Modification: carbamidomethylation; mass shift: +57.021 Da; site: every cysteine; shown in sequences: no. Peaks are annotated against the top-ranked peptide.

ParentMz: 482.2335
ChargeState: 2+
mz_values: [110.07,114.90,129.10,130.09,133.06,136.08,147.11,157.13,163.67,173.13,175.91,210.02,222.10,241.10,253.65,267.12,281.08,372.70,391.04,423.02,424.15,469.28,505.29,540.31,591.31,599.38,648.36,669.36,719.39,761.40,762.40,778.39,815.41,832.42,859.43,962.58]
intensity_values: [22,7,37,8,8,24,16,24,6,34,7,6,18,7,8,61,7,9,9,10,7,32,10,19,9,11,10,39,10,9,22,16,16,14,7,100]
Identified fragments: y1 (147.11) | y5 (469.28) | y6 (540.31) | y7 (669.36) | y8 (832.42) | b3 (424.15) | y1-H2O (129.10) | y1-NH3 (130.09) | a2 (267.12) | Imm-Y (136.08)
Putative IDs:
#1 MYEAPPGAK	99%
Molecular formula: C43H66N10O13S
Error: -0.7 ppm
Matched intensity: 39%
Backbone bonds with an ion: 5 of 8
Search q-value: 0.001
From protein: Corepressor interacting with RBPJ 1 (CIR1, Q86X95)
Residues: 71-79
Order taken from the database: P5-A8

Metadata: Sample: Homo sapiens. Sample details: strain: HEK293T; material: cell lysate immunoprecipitate; genotype: overexpression of tagged ZMYND8, ubiquitin and SPOP. Protease: trypsin. MS used: LTQ Orbitrap Elite. Fragment m/z values are singly charged equivalents where a charge could be assigned, and as recorded otherwise.